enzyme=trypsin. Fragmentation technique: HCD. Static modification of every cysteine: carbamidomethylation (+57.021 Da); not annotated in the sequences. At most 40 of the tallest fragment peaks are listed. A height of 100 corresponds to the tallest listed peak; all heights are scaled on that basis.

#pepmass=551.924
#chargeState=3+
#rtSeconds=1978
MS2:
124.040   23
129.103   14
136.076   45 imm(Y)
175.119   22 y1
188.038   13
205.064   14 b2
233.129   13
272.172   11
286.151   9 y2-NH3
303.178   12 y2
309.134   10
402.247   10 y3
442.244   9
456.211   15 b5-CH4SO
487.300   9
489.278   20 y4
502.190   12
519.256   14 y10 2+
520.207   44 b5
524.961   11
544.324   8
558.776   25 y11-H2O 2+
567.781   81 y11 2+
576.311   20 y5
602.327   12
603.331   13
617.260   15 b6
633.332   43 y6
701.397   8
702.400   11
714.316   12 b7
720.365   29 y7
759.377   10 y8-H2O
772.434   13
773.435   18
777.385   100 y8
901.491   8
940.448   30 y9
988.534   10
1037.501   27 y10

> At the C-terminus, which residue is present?
R, that is, arginine.

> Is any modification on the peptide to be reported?
Yes. To report: oxidation on M2.

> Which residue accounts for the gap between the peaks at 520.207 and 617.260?
Gap: 97.053 | Match: proline (P) | Residue mass: 97.053

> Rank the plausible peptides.
GM(ox)SDLPPYGSGSSVQR
ID confidence: 0.99
Alternative assignments: none